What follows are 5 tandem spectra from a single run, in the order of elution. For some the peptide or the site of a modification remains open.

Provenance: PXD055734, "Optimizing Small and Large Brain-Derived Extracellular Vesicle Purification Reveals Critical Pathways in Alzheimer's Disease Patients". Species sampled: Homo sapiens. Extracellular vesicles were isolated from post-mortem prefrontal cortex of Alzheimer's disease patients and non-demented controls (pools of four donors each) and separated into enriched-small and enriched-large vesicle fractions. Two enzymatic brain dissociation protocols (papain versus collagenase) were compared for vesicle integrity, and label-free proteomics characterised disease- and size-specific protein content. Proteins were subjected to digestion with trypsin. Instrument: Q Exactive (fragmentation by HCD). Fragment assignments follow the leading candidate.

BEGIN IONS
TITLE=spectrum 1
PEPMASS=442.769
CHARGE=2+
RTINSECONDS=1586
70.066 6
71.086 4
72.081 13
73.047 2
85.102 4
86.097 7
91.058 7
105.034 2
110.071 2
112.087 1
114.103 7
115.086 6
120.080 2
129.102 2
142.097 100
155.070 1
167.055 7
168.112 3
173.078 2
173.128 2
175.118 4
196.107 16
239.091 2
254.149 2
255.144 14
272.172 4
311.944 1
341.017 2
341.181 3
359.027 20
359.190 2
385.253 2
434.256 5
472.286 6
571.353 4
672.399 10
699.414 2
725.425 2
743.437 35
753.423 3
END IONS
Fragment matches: {"y1": 175.118, "y2": 272.172, "y3": 385.253, "y2-NH3": 255.144, "prec-NH3++": 434.256, "P immonium": 70.066, "V immonium": 72.081, "L/I immonium": 86.097, "R-NH3 immonium": 112.087}
Possible sequences:
#1 QVSKGLPR: 65%
#2 NKEKIPR: 20%
Different peptides fit this precursor.

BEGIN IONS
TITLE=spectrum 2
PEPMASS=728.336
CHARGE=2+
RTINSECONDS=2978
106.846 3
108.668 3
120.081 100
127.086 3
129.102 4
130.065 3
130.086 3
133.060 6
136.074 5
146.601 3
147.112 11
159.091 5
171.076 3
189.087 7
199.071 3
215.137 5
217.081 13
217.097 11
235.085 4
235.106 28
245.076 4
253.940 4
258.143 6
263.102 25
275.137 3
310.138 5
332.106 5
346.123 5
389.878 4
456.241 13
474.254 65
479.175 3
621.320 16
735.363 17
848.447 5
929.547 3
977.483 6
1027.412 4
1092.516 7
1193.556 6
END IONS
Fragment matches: {"y1": 147.112, "y4": 474.254, "y5": 621.320, "y6": 735.363, "y7": 848.447, "y8": 977.483, "y9": 1092.516, "y10": 1193.556, "b2": 263.102, "b4": 479.175, "y1-H2O": 129.102, "y1-NH3": 130.086, "y2-H2O": 258.143, "y4-H2O": 456.241, "a2": 235.106, "internal DT-CO": 189.087, "internal DT-H2O": 199.071, "internal DT": 217.081, "internal DE": 245.076, "internal DTD": 332.106, "internal TDE": 346.123, "F immonium": 120.081}
Possible sequences:
#1 FDTDELNFPTEK: 99%

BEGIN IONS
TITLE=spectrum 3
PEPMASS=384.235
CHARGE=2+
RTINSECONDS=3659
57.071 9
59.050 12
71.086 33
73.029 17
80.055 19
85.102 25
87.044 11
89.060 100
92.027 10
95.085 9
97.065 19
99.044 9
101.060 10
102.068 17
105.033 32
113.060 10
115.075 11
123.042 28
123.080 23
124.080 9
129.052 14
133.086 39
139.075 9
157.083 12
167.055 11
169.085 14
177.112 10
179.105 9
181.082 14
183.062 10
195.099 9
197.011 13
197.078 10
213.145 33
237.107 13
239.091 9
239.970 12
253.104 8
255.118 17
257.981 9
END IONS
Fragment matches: no assignments
Possible sequences:
#1 HGKAAKR: 60%

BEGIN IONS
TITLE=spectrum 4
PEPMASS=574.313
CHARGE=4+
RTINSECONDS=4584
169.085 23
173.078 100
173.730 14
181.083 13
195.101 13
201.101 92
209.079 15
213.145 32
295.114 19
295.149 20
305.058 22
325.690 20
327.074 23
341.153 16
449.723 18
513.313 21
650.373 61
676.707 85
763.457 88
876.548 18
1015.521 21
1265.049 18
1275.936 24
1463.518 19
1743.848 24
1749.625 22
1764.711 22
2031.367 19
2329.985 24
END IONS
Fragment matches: {"y4": 513.313, "y5": 650.373, "y5++": 325.690, "y6": 763.457, "y7": 876.548}
Possible sequences:
#1 (+42.01)-GAPPGYRPSAWVHLLHQLPR: 60%

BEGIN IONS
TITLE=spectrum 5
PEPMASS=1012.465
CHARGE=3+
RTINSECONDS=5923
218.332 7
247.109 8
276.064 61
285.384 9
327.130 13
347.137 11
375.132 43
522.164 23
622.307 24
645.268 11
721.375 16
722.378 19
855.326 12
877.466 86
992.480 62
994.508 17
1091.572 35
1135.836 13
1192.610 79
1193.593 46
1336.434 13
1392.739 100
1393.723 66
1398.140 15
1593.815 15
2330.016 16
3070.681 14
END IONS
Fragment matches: {"y4": 622.307, "y5": 721.375, "y7": 877.466, "y8": 992.480, "y9": 1091.572, "y10": 1192.610, "y12": 1392.739, "b2": 276.064, "b3": 375.132, "b4": 522.164, "b7": 855.326, "a3": 347.137, "internal VM(+15.99)": 247.109}
Possible sequences:
#1 C(+57.02)DVM(+15.99)YGIEDTQDTVSLTVDGVVFHYR: 90%